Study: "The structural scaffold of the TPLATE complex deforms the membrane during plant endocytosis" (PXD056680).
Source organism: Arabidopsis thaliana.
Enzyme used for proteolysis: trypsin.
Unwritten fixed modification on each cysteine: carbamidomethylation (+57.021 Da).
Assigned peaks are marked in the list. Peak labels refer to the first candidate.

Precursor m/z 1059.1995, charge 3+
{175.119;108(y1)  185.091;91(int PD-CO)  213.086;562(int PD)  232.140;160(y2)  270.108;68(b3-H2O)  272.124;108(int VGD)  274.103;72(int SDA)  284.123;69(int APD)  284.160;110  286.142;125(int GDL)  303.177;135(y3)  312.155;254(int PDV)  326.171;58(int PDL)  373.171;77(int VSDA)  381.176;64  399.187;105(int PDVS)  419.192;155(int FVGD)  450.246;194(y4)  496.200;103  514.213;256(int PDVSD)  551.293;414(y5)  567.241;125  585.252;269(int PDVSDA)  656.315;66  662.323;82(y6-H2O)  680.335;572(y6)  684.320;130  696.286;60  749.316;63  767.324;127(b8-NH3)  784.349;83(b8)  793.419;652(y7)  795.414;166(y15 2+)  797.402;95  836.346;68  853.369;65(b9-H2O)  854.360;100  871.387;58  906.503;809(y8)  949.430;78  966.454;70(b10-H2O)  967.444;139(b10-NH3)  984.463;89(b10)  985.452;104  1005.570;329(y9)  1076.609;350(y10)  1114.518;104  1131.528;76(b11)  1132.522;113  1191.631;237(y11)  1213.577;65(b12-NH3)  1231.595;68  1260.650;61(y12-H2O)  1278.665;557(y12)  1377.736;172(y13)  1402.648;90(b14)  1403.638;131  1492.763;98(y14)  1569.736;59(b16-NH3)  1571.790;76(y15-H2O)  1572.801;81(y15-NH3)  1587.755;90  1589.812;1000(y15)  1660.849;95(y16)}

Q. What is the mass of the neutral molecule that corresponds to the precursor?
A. Taking the proton mass 1.00728 off the m/z and then multiplying by 3 gives 3174.577 Da.

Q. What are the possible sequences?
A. {"ASENGPDLSIFVGDLAPDVSDAVLLETFAGR": "99%"}

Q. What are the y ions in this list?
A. y1, y2, y3, y4, y5, y6, y7, y8, y9, y10, y11, y12, y13, y14, y15 and y16.